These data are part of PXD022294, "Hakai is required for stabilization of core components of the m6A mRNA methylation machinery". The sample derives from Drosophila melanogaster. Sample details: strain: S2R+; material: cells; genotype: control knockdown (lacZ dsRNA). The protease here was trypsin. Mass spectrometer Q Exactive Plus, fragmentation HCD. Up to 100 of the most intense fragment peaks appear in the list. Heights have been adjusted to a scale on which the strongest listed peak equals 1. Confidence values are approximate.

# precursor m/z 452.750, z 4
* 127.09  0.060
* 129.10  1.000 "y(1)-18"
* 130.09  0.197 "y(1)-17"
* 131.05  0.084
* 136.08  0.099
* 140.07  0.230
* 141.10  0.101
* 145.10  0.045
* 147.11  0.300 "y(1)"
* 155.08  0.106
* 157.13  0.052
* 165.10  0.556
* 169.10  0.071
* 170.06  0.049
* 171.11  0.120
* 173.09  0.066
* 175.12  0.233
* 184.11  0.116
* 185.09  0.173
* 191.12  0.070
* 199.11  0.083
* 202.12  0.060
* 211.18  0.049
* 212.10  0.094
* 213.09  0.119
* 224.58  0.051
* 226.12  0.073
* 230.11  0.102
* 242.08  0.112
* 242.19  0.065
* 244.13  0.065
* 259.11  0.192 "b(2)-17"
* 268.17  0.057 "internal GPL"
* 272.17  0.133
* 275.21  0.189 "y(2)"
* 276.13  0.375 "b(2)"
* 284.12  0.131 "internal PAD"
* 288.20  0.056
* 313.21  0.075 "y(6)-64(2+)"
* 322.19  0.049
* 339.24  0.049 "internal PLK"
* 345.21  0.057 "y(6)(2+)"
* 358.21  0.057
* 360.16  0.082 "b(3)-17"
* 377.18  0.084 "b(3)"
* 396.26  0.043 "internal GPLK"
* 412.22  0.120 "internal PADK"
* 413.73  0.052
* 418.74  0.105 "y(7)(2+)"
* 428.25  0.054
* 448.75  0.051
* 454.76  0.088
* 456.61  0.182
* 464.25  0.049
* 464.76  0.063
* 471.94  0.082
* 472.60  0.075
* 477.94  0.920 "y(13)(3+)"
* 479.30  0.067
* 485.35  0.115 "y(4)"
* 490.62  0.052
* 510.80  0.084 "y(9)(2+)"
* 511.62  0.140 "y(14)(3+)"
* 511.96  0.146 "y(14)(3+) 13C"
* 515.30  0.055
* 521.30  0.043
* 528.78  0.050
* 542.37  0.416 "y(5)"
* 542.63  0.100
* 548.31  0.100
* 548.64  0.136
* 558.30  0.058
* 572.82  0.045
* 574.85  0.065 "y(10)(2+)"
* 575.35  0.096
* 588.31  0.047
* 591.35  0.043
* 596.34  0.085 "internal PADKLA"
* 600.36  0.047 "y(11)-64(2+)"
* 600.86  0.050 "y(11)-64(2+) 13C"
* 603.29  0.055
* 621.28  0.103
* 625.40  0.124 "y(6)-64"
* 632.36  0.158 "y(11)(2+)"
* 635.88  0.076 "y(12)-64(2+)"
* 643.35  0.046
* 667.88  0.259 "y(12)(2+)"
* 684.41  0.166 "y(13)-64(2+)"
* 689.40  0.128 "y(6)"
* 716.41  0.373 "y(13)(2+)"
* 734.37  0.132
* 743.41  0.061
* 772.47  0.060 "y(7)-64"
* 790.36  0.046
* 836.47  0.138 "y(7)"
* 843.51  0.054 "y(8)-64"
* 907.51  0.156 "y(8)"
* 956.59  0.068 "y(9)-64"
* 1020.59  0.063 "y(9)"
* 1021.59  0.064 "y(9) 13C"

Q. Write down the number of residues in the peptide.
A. Residues: 16.

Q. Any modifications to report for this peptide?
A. Yes, as follows: oxidation on M11.

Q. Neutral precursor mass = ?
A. Taking the proton mass 1.00728 off the m/z and then multiplying by 4 gives 1806.971 Da.

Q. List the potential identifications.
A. {"FQTPADKLAFM(+15.99)GPLKK": "firm, 99%"}

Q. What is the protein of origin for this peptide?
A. Large ribosomal subunit protein uL3 (RpL3, O16797), residues 379 to 394; it is shared, with other genes numbering 2.

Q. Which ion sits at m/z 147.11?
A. For m/z 147.11, the assignment is y(1): the last residue (K), charge 1+.

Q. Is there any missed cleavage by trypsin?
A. 2; cleavage was missed after K7 and K15.

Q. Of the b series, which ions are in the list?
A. b2 and b3.